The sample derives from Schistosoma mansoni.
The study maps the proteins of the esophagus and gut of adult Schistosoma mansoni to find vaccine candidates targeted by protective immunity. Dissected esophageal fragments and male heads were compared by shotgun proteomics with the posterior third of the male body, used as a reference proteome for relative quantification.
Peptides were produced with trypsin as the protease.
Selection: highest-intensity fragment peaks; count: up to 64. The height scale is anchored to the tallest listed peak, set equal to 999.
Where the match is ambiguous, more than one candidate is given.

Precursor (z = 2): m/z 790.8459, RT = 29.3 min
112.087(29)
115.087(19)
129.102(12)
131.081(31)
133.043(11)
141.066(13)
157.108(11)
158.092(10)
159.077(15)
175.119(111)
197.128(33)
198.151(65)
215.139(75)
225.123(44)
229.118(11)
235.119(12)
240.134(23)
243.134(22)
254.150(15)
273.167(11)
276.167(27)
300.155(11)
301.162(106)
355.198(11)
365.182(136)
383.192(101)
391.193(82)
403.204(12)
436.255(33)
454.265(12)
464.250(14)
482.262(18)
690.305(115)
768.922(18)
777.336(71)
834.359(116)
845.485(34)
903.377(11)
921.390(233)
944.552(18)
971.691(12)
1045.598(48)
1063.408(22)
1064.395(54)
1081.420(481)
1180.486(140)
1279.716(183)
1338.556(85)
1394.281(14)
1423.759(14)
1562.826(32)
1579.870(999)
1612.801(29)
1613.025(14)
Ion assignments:
175.119 y1+ +R
391.193 y3+ +TD
690.305 y6+ +PSD
777.336 y7+ +S
834.359 y8+ +G
921.390 y9+ +S
1081.420 y10+ +C(+57.02)
1180.486 y11+ +V
1338.556 y13+ +GT
243.134 b2+ +EL
300.155 b3+ +G
157.108 y1-H2O+
158.092 y1-NH3+
903.377 y9-H2O+
1063.408 y10-H2O+
1064.395 y10-NH3+
225.123 b2-H2O+
383.192 b4-H2O+
482.262 b5-H2O+
215.139 a2+
131.081 GT-CO internal
141.066 GT-H2O internal
159.077 GT internal
112.087 imm R-NH3
133.043 imm C(cam)
ID: ELGTVC(+57.02)SGSPSDTDR (99%)
Elemental formula: C61H101N19O28S
Monoisotopic mass: 1579.6784 Da
Precursor mass error: -0.7 ppm
Explained intensity: 49%
Cleavages seen: 10 of 14
Species: Schistosoma mansoni
Observed mass: 1579.677 Da
Stretches of unproven order: E1-L2, P10-D12, T13-D14
Probably co-isolated: SGRPHTVLTQINTR [z=2] - y2+ 276.167, b3+ 301.162, y7+ 845.485, y8+ 944.552, y9+ 1045.598, y11+ 1279.716